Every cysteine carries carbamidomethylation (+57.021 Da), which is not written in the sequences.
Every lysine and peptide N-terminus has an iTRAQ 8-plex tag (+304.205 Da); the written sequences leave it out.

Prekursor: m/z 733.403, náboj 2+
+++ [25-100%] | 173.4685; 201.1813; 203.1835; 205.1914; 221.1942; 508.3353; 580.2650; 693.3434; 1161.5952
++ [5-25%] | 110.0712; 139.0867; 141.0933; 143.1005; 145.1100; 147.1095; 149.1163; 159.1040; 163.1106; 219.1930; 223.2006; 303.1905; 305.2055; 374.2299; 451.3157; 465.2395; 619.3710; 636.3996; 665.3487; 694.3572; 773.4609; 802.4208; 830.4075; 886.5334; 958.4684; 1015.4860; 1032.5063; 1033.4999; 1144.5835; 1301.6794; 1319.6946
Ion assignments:
b2 580.27
b3 693.34
y2 508.34
b4 830.41
immonium H 110.07
y5 886.53
y3-NH3 619.37
b5 958.47
y1 451.32
b1 465.24
y3 636.40
a3 665.35
b6 1015.49
Suggested sequence: CDLHQGK
Estimated confidence: confident, 99%
Modified residues: only the fixed ones
Matched intensity: 39%
Bond coverage: 6 of 6
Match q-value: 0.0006
Observed mass: 1464.791 Da

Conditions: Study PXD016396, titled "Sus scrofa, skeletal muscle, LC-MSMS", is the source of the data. The sample comes from Sus scrofa domesticus. Weaned piglets were fed a control diet (1.31% lysine), a lysine-deficient diet (0.83%), or a lysine-deficient diet followed by rescue with the control level, to test whether satellite cells and the mTORC1 pathway mediate lysine-driven muscle growth. Longissimus dorsi muscle from day 28 was analysed by 8-plex iTRAQ proteomics, with the three diet groups multiplexed in each run. Experimental condition: run type: fraction series; strain: Duroc x Landrace x Large White crossbred; material: longissimus dorsi skeletal muscle; multiplexed diets: control (1.31% lysine), lysine deficiency (0.83% lysine), lysine rescue, pooled reference; fraction: 8. Proteins were subjected to digestion with trypsin. The fragmentation method was HCD, and the measurements were made on Orbitrap Fusion.